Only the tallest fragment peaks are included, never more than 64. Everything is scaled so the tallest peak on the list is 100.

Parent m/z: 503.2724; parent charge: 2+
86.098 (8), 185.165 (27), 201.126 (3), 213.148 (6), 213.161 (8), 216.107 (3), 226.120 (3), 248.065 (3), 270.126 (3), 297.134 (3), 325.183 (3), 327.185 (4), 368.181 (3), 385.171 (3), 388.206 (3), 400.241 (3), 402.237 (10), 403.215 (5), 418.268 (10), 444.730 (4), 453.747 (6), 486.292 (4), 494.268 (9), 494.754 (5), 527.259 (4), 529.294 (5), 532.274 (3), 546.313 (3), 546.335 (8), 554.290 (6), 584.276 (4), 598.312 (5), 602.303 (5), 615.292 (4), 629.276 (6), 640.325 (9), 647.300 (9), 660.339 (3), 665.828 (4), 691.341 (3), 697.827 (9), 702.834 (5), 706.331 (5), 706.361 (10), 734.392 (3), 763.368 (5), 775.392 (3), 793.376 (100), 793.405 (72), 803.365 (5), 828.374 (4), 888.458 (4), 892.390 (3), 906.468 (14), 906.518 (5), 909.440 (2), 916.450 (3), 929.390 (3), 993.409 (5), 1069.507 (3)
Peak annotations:
418.268: y4+
546.335: y5+
706.361: y6+
793.376: y7+
906.468: y8+
453.747: y8++
213.161: b2+
201.126: y4-NH3++
529.294: y5-NH3+
775.392: y7-H2O+
888.458: y8-H2O+
444.730: y8-H2O++
185.165: a2+
494.268: prec-H2O++
494.754: prec-NH3++
86.098: immonium L/I
Leading candidate: VLSC[Carbamidomethyl]QSALK, probability 98%
Mods: carbamidomethylation on C4
Elemental formula: C42H76N12O14S
Error: -2.2 ppm
Precursor neutral mass: 1004.530 Da

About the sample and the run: The sample comes from Homo sapiens. The sample: material: induced pluripotent stem cells; strain: 32R1-P32. Digestion: trypsin. Data acquired on TripleTOF 5600.